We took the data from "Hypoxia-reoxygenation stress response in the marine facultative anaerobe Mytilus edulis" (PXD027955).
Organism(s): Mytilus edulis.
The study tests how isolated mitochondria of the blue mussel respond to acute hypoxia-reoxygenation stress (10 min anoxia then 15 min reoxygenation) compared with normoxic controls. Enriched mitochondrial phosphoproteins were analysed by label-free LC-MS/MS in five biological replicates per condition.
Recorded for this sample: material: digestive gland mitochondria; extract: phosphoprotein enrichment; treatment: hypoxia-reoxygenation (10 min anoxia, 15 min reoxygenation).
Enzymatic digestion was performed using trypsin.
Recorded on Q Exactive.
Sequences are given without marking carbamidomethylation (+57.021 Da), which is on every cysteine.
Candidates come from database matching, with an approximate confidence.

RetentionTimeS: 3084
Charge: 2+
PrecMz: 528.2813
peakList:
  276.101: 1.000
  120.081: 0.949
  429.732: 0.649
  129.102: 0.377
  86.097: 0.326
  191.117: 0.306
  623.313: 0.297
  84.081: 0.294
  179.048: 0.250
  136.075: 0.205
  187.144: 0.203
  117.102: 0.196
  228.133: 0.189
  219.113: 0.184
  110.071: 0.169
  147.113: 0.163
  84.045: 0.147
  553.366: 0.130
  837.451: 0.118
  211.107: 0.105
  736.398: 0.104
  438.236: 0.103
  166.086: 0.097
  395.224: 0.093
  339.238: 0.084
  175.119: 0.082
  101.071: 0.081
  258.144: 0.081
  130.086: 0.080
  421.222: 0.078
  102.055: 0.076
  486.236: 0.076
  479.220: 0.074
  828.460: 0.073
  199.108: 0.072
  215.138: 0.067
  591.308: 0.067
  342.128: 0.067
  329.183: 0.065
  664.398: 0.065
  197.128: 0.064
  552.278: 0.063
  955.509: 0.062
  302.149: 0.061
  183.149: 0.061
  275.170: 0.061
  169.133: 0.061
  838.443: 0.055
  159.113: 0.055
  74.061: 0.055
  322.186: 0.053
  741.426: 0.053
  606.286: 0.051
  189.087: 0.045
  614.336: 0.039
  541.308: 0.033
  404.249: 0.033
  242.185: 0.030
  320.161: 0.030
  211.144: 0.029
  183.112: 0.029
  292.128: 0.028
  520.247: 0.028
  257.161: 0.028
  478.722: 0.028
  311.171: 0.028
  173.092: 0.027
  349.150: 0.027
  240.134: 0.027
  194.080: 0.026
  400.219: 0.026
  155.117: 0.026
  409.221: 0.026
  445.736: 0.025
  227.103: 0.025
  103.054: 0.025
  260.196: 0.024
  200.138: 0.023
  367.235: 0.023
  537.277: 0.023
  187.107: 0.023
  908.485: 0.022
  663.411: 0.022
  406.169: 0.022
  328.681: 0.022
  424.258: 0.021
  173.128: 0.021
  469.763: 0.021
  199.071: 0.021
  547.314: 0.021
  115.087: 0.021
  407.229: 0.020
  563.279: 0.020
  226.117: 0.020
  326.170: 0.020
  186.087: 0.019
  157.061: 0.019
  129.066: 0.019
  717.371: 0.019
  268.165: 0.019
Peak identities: 147.113 [y1 +K]; 275.170 [y2 +Q]; 438.236 [y3 +Y]; 552.278 [y4 +N]; 623.313 [y5 +A]; 736.398 [y6 +I]; 837.451 [y7 +T]; 908.485 [y8 +A]; 219.113 [b2 +FA]; 320.161 [b3 +T]; 129.102 [y1-H2O]; 130.086 [y1-NH3]; 257.161 [y2-H2O]; 258.144 [y2-NH3]; 606.286 [y5-NH3]; 445.736 [y8-H2O²⁺]; 302.149 [b3-H2O]; 191.117 [a2]; 349.150 [internal ANY]; 400.219 [internal TIAN]; 406.169 [internal NYQ]; 74.061 [imm. T]; 84.045 [imm. Q-NH3]; 84.081 [imm. K-NH3]; 86.097 [imm. L/I]; 101.071 [imm. Q]; 120.081 [imm. F]; 136.075 [imm. Y]
Proposed peptides:
1. FATIANYQK 99%
Mods: none
Elemental formula: C49H74N12O14
From protein: SHP1 (MEDL_49319, A0A8S3TZW6)
Residues: 80-88
Measured neutral mass: 1054.548 Da